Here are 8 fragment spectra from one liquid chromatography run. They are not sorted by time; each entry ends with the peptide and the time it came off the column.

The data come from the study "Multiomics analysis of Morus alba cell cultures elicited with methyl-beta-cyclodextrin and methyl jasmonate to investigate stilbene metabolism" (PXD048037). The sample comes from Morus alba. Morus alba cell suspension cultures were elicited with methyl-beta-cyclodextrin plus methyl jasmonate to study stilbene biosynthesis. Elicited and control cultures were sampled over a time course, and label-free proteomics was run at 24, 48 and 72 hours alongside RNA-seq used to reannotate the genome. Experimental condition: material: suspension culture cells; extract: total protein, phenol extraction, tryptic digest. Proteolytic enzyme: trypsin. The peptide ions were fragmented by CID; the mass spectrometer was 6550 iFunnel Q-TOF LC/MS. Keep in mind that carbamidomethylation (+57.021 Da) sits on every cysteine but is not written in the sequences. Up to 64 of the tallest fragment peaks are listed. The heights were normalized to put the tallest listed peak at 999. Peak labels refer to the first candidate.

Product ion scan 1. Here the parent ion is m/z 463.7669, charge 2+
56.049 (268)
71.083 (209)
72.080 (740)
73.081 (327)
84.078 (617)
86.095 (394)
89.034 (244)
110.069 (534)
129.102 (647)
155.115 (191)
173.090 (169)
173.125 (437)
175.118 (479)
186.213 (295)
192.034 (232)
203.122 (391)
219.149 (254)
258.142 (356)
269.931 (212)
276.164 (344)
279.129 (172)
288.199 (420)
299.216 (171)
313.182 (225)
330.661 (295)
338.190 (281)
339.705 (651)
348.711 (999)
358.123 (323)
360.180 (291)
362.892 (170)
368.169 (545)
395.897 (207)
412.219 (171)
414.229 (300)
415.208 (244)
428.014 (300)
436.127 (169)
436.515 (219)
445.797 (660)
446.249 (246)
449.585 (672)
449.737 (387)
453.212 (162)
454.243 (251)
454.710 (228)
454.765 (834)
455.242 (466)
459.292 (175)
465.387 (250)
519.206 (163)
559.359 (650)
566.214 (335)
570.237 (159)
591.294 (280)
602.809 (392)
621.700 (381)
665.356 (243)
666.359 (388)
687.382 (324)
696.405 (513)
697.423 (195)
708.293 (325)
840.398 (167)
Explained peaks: imm V (72.080) | imm L/I (86.095) | imm H (110.069) | y1 (175.118) | a2 (203.122) | y2 (288.199) | y6-H2O(2+) (339.705) | y6(2+) (348.711) | b3 (368.169) | y7(2+) (414.229) | p-H2O(2+) (454.765) | p-NH3(2+) (455.242) | y5 (559.359) | y6 (696.405)
Match: VMHTVALR
Confidence: secure, 98%
RT: 23.6 min

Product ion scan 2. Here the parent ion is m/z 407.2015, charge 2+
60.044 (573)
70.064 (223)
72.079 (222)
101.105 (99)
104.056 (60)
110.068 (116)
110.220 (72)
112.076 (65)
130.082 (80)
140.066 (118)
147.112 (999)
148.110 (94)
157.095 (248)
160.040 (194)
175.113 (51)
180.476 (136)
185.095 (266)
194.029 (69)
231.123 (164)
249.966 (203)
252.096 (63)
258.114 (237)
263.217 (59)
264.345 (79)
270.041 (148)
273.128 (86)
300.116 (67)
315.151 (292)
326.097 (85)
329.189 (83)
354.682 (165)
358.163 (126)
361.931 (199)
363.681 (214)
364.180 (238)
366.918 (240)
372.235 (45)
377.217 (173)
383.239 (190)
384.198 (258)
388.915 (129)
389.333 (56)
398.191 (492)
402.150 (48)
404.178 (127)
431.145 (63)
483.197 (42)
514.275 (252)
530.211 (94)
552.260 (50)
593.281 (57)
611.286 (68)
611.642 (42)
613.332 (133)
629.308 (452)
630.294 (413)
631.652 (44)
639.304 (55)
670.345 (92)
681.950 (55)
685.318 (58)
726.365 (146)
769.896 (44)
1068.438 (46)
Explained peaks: a1 (60.044) | imm P (70.064) | imm V (72.079) | y1 (147.112) | a2 (157.095) | b2 (185.095) | b3 (300.116) | y5(2+) (315.151) | y6-H2O(2+) (354.682) | y6(2+) (363.681) | y3 (383.239) | p-H2O(2+) (398.191) | internal DMVH (483.197) | y4 (514.275) | y5-H2O (611.286) | y5 (629.308) | y6 (726.365)
Match: SPDMVHK
Confidence: probable, 95%
RT: 5.9 min

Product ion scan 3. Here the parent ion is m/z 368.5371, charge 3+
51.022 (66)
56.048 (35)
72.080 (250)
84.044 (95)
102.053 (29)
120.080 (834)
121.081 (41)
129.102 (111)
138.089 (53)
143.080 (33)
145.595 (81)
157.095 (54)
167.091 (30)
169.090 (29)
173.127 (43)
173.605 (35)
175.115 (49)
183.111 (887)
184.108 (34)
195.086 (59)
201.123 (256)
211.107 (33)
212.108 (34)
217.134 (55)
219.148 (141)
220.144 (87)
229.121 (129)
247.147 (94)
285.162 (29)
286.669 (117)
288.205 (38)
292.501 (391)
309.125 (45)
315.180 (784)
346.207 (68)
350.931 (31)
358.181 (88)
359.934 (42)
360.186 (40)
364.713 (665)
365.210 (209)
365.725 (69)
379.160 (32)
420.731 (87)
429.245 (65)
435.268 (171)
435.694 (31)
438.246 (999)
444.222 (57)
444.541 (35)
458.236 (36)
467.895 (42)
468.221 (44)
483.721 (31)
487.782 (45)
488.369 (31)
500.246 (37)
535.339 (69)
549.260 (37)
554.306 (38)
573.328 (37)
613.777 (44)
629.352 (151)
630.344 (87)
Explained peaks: imm V (72.080) | imm E-H2O (84.044) | a1 (102.053) | imm F (120.080) | imm F 13C (121.081) | internal GH-CO (167.091) | internal GH (195.086) | a2 (201.123) | b2-H2O (211.107) | b2 (229.121) | y4(2+) (286.669) | y2 (288.205) | y7(3+) (292.501) | y5(2+) (315.180) | b3-H2O (358.181) | y6(2+) (364.713) | y3 (435.268) | y7(2+) (438.246) | y8(2+) (487.782) | y5 (629.352)
Match: EVFVGHFLR
Confidence: secure, 99%
RT: 53.1 min

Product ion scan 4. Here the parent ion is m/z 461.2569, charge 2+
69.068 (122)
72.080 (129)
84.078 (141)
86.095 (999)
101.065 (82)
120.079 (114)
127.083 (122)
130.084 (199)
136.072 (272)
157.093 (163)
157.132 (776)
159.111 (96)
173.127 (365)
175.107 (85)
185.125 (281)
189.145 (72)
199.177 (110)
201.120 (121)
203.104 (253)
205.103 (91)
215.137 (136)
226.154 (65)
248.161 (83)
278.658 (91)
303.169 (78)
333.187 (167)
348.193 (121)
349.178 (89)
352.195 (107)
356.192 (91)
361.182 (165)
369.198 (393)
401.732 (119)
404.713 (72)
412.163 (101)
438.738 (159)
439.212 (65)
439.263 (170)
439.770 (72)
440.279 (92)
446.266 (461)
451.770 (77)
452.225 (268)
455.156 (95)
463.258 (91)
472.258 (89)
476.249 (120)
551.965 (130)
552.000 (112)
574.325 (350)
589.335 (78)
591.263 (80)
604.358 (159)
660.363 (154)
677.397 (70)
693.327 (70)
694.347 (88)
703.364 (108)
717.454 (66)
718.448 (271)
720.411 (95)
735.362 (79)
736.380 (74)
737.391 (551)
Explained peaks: imm L/I (86.095) | imm Y (136.072) | a2 (157.132) | b2 (185.125) | y5-H2O(2+) (278.658) | y3 (333.187) | b3 (348.193) | y6(2+) (369.198) | y4 (446.266) | b4 (476.249) | y5 (574.325) | b5 (589.335) | b6 (660.363) | y6 (737.391)
Match: ALYQIASR
Confidence: probable, 90%
RT: 32.9 min

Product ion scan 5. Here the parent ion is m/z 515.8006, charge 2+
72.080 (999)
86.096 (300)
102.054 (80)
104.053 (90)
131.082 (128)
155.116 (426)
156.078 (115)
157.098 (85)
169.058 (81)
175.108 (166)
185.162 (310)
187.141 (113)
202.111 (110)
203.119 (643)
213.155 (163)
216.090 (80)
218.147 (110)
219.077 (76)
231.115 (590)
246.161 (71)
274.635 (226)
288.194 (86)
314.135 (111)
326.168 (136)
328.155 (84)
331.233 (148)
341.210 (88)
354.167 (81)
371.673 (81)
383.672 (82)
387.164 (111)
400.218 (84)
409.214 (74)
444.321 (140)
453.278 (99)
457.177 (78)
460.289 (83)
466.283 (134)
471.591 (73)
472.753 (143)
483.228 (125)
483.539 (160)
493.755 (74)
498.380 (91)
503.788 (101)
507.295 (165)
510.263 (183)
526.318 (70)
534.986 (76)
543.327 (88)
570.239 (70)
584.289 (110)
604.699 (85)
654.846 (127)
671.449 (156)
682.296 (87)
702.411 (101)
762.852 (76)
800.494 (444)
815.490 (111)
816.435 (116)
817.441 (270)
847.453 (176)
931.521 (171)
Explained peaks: imm V (72.080) | imm L/I (86.096) | imm E (102.054) | imm M (104.053) | a2 (203.119) | y2 (218.147) | b2 (231.115) | y3 (331.233) | y4 (444.321) | b4-NH3 (457.177) | p-NH3(2+) (507.295) | y6 (671.449) | y7 (800.494) | y8 (931.521)
Match: VMENILIAK
Confidence: secure, 99%
RT: 50.7 min

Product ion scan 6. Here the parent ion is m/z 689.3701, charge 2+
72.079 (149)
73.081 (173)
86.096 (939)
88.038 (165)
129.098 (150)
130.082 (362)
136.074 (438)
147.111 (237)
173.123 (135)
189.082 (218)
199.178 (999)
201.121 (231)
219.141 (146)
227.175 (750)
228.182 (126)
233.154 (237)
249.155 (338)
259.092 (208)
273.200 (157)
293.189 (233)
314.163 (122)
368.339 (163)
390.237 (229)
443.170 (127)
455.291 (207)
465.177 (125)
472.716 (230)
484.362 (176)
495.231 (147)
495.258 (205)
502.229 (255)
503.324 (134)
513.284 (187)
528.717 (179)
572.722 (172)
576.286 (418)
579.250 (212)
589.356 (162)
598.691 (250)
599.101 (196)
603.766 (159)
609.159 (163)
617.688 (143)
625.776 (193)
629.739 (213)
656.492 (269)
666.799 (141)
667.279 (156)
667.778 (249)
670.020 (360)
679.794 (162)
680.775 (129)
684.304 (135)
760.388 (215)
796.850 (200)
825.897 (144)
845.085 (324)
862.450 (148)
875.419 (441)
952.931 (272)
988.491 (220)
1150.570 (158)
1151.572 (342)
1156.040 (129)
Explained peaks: imm V (72.079) | imm L/I (86.096) | imm D (88.038) | imm Y (136.074) | y1 (147.111) | a2 (199.178) | b2 (227.175) | b3 (390.237) | y4-NH3 (495.258) | b4 (503.324) | y9(2+) (576.286) | y6 (760.388) | y7 (875.419) | y8 (988.491) | y9 (1151.572)
Match: LLYLDTFHEVK
Confidence: probable, 90%
RT: 60.7 min

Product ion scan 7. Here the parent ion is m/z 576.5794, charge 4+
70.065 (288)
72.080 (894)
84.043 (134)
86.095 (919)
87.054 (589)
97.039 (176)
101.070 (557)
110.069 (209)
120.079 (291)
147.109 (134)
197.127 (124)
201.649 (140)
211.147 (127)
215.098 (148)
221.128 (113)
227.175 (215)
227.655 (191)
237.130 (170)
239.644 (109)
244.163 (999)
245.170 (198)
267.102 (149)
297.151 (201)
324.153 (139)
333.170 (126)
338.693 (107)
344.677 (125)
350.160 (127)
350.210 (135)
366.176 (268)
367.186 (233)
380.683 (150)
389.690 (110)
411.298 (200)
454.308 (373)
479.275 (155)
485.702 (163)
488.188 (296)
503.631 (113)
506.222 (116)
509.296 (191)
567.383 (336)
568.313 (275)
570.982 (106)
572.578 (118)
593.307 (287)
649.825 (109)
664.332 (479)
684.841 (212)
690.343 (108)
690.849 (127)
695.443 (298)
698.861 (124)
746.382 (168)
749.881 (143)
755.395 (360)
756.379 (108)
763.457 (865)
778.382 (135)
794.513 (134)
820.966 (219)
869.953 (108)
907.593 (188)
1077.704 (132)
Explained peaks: imm P (70.065) | imm V (72.080) | imm E-H2O (84.043) | imm L/I (86.095) | imm N (87.054) | imm Q (101.070) | imm H (110.069) | internal IL (227.175) | y4(2+) (227.655) | y2 (244.163) | b5(2+) (297.151) | b3 (366.176) | b7(2+) (389.690) | y4 (454.308) | y5 (567.383) | b5 (593.307) | b6 (664.332) | b13-NH3(2+) (690.343) | b13-NH3(2+) 13C (690.849) | y6 (695.443) | b13(2+) (698.861) | b14-H2O(2+) (746.382) | b14(2+) (755.395) | y14(2+) (763.457) | b7 (778.382) | y7 (794.513) | y8 (907.593) | y10 (1077.704)
Match: VHELNANPDVHGILVQLPLPK
Confidence: secure, 99%
RT: 76.4 min

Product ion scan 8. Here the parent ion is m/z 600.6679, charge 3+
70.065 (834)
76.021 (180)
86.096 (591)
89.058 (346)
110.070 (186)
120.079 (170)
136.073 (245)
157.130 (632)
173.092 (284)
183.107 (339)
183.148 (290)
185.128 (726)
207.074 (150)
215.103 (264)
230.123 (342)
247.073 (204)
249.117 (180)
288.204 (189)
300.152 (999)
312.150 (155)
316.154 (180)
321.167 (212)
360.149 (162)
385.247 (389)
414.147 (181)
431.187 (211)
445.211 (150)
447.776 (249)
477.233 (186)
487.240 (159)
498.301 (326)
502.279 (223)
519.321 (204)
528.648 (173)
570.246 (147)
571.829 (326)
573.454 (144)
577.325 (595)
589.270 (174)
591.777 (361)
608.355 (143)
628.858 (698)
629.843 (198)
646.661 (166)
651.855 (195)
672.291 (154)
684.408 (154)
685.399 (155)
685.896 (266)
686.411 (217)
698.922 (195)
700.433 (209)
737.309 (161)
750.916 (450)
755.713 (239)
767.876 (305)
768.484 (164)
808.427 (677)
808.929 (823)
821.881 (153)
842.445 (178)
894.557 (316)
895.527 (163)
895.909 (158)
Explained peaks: imm P (70.065) | imm L/I (86.096) | imm F (120.079) | a2 (157.130) | b2 (185.128) | y2 (288.204) | b3 (300.152) | y3 (385.247) | b4 (431.187) | y8(2+) (447.776) | y9(2+) (498.301) | y10(2+) (571.829) | y11(2+) (628.858) | y6 (684.408) | y12(2+) (685.399) | y13(2+) (750.916) | y14(2+) (808.427) | y14(2+) 13C (808.929) | y8 (894.557)
Match: ALDMLNFTPLNGKPIR
Confidence: secure, 99%
RT: 76.6 min